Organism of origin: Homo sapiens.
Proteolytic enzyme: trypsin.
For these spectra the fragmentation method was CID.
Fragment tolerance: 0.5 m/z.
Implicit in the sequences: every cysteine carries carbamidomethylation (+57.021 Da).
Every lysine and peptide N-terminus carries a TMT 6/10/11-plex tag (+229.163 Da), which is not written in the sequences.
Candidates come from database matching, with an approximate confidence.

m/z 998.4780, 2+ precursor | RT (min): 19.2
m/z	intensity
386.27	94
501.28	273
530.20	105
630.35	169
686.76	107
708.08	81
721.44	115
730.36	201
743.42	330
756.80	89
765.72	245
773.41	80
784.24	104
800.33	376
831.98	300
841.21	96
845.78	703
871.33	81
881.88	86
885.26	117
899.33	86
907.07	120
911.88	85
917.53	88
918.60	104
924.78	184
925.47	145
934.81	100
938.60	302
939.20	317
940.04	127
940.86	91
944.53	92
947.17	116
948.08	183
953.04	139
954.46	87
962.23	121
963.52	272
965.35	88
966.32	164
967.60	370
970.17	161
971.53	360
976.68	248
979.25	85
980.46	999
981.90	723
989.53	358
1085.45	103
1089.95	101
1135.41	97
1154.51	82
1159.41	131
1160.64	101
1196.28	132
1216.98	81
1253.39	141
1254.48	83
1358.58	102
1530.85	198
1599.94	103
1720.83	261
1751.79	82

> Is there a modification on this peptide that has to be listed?
No modifications to list.

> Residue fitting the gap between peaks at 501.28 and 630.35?
Subtraction gives 129.07, which matches the residue mass of glutamate (E) (129.04).

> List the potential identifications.
1) RDELGPSTCLTACWT (almost certain, 99%)

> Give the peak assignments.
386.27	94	b1
501.28	273	b2
530.20	105	none
630.35	169	b3
686.76	107	none
708.08	81	none
721.44	115	none
730.36	201	none
743.42	330	b4
756.80	89	none
765.72	245	none
773.41	80	none
784.24	104	none
800.33	376	b5
831.98	300	none
841.21	96	none
845.78	703	b13^2
871.33	81	none
881.88	86	none
885.26	117	none
899.33	86	none
907.07	120	none
911.88	85	none
917.53	88	none
918.60	104	none
924.78	184	none
925.47	145	none
934.81	100	none
938.60	302	none
939.20	317	b14^2
940.04	127	none
940.86	91	none
944.53	92	none
947.17	116	none
948.08	183	none
953.04	139	none
954.46	87	none
962.23	121	none
963.52	272	none
965.35	88	none
966.32	164	none
967.60	370	none
970.17	161	none
971.53	360	none
976.68	248	none
979.25	85	none
980.46	999	none
981.90	723	none
989.53	358	precursor-H2O^2
1085.45	103	b8
1089.95	101	none
1135.41	97	none
1154.51	82	none
1159.41	131	none
1160.64	101	none
1196.28	132	y10
1216.98	81	none
1253.39	141	y11
1254.48	83	y11+i
1358.58	102	b10
1530.85	198	b12
1599.94	103	none
1720.83	261	none
1751.79	82	none